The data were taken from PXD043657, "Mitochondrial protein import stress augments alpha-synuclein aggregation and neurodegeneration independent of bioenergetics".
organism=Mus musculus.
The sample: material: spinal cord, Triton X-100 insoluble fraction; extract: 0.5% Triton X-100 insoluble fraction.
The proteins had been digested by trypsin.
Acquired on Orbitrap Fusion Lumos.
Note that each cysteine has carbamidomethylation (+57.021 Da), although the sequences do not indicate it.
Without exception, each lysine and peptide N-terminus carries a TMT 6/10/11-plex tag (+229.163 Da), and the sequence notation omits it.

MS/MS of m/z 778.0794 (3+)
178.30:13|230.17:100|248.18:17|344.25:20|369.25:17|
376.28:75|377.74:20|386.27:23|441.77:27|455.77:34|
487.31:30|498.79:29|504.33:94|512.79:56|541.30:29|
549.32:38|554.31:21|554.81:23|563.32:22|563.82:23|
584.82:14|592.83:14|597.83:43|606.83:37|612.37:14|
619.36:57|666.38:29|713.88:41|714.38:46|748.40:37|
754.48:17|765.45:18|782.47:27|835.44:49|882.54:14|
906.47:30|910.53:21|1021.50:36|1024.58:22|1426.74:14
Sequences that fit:
  RPEAVQNTSVDASEDQK: 0.99
Mods: only the fixed ones | Formula: C91[13C]8H164N26[15N]2O36 | Monoisotopic mass: 2331.2072 Da | Explained intensity: 82%
Identified fragments: {"230.17": "whole tag", "376.28": "y1", "386.27": "b1", "455.77": "b6^2", "487.31": "y2-17", "504.33": "y2", "512.79": "b7^2", "554.31": "b8-18^2", "554.81": "b8-18^2 13C", "563.32": "b8^2", "563.82": "b8^2 13C", "597.83": "b9-18^2", "606.83": "b9^2", "612.37": "b3", "619.36": "y3", "666.38": "b4-17", "713.88": "b11^2", "714.38": "b11^2 13C", "748.40": "y4", "754.48": "a5", "765.45": "b5-17", "782.47": "b5", "835.44": "y5", "882.54": "a6", "906.47": "y6", "910.53": "b6", "1021.50": "y7", "1024.58": "b7", "1426.74": "b11"}